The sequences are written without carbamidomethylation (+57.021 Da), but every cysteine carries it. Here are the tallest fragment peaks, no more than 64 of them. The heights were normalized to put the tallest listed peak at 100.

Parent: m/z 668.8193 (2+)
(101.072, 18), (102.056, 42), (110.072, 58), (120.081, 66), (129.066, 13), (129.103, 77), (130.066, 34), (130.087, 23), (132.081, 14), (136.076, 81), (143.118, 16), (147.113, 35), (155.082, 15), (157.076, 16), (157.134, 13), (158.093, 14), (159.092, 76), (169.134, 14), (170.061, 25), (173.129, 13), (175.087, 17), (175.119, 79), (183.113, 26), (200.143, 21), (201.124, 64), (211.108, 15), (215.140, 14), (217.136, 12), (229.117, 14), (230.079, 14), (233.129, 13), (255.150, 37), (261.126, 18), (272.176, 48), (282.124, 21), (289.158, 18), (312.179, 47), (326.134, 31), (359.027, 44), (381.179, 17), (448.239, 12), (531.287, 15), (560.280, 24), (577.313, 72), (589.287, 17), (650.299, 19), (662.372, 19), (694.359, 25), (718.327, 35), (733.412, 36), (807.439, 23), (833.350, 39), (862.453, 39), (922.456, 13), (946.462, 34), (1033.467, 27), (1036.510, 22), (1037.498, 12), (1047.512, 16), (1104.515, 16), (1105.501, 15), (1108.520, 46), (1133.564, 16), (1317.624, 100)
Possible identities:
1. EVDMEATLTEAK 99%
Molecular formula: C55H93N13O23S
Monoisotopic mass: 1335.6228 Da
Share of listed intensity explained: 23%
Bond coverage: 6 of 11
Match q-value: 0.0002
Protein: Inactive metacaspase-4 (MCA4, Q8T8E5)
Position in protein: 50-61
Observed mass: 1335.624 Da
Order not fixed by the main ion series: E1-V2, D3-M4, T7-L8, T9-A11
Explained peaks:
(101.072, 18) "unknown", (102.056, 42) "a1", (110.072, 58) "unknown", (120.081, 66) "unknown", (129.066, 13) "unknown", (129.103, 77) "y1-H2O", (130.066, 34) "unknown", (130.087, 23) "y1-NH3", (132.081, 14) "unknown", (136.076, 81) "unknown", (143.118, 16) "unknown", (147.113, 35) "y1", (155.082, 15) "unknown", (157.076, 16) "unknown", (157.134, 13) "unknown", (158.093, 14) "unknown", (159.092, 76) "unknown", (169.134, 14) "unknown", (170.061, 25) "unknown", (173.129, 13) "unknown", (175.087, 17) "unknown", (175.119, 79) "unknown", (183.113, 26) "unknown", (200.143, 21) "unknown", (201.124, 64) "a2", (211.108, 15) "b2-H2O", (215.140, 14) "unknown", (217.136, 12) "unknown", (229.117, 14) "b2", (230.079, 14) "unknown", (233.129, 13) "unknown", (255.150, 37) "unknown", (261.126, 18) "unknown", (272.176, 48) "unknown", (282.124, 21) "unknown", (289.158, 18) "unknown", (312.179, 47) "unknown", (326.134, 31) "b3-H2O", (359.027, 44) "unknown", (381.179, 17) "unknown", (448.239, 12) "y4", (531.287, 15) "unknown", (560.280, 24) "unknown", (577.313, 72) "unknown", (589.287, 17) "unknown", (650.299, 19) "unknown", (662.372, 19) "y6", (694.359, 25) "unknown", (718.327, 35) "unknown", (733.412, 36) "y7", (807.439, 23) "unknown", (833.350, 39) "unknown", (862.453, 39) "y8", (922.456, 13) "unknown", (946.462, 34) "unknown", (1033.467, 27) "unknown", (1036.510, 22) "unknown", (1037.498, 12) "unknown", (1047.512, 16) "unknown", (1104.515, 16) "unknown", (1105.501, 15) "unknown", (1108.520, 46) "y10", (1133.564, 16) "unknown", (1317.624, 100) "unknown"

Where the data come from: The sample under study is from Trypanosoma brucei. Sample details: material: cells; time: bloodstream form. The protein sample was treated with trypsin for digestion. Instrument used: Q Exactive. Multiply charged fragments may be listed at their singly charged m/z, since the data were charge-deconvoluted.